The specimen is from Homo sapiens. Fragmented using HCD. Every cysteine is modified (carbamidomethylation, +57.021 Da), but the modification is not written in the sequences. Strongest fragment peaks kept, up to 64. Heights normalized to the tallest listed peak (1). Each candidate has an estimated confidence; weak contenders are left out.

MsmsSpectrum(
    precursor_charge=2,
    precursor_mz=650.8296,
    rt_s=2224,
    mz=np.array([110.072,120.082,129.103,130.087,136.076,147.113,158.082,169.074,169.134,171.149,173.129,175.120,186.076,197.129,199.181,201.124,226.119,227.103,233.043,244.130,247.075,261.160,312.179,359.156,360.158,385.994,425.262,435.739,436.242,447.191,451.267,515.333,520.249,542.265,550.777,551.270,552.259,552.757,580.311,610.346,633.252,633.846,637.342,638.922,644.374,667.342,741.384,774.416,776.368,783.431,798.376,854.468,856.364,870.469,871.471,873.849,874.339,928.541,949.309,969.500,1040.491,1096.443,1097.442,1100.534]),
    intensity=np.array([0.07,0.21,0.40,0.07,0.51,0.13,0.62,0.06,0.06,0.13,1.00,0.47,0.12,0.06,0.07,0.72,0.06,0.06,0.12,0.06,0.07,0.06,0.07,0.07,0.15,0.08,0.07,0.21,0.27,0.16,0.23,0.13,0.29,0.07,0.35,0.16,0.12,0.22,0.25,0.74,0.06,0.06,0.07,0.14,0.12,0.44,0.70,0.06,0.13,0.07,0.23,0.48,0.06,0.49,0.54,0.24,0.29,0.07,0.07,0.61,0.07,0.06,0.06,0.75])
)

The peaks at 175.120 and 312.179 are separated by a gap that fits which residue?
The observed gap, 137.059, agrees with the residue mass of histidine (H), 137.059.

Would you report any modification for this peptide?
No, none to report.

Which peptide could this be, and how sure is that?
TVMDLMGQLHR, probability 0.99

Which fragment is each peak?
- immonium H, 110.072
- a2, 173.129
- y1, 175.120
- b2, 201.124
- MD internal, 247.075
- y2, 312.179
- MDL internal, 360.158
- y3, 425.262
- b4, 447.191
- b5-H2O, 542.265
- y9++, 550.777
- y5, 610.346
- y6, 741.384
- y7, 854.468
- y8, 969.500
- y9, 1100.534

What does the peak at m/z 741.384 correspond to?
The signal at m/z 741.384 corresponds to y6, namely the last 6 residues (MGQLHR), charge 1+.